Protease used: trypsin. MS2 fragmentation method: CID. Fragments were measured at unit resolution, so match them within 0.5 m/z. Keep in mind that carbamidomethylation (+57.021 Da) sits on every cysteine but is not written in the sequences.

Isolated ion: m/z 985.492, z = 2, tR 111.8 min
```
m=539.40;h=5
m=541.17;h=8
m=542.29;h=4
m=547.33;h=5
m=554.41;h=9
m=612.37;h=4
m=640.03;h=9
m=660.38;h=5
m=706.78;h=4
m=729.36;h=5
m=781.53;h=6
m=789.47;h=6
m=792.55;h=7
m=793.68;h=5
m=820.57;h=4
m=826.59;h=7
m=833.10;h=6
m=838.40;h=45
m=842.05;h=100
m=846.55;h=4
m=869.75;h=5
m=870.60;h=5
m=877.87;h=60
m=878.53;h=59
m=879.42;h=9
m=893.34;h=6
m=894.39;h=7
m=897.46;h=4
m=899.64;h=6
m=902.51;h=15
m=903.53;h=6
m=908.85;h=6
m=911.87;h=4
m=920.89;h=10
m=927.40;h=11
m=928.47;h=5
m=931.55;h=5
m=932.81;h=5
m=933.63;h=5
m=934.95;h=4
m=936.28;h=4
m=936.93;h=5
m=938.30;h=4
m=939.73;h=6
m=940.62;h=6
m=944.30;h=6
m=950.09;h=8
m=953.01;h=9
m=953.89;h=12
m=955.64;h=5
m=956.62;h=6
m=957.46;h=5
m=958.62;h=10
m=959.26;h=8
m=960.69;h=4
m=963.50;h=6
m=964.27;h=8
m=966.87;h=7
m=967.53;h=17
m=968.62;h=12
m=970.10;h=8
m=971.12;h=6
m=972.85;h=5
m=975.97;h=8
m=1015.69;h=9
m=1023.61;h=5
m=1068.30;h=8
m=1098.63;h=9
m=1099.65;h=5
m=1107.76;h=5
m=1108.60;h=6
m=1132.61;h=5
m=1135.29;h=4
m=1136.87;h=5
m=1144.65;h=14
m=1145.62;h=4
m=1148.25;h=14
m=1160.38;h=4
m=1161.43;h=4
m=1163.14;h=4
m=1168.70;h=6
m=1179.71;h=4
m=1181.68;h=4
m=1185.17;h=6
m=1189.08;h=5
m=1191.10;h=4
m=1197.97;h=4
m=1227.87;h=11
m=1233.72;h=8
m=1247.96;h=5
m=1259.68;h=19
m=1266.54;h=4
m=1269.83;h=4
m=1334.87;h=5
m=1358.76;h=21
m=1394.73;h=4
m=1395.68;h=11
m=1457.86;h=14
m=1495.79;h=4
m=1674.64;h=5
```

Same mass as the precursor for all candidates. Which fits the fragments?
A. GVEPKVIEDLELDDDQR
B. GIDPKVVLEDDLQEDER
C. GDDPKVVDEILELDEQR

C fits best. Matched b and y ions by option: 4 for A, 4 for B and 19 for C.

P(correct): 99%
Matched peaks:
y4	547.33
b6	612.37
y5	660.38
y6	789.47
b8	826.59
y14²⁺	842.05
y7	902.51
y7 M+1	903.53
b9	955.64
y8	1015.69
y9	1144.65
y9 M+1	1145.62
b11	1181.68
y10	1259.68
y11	1358.76
y12	1457.86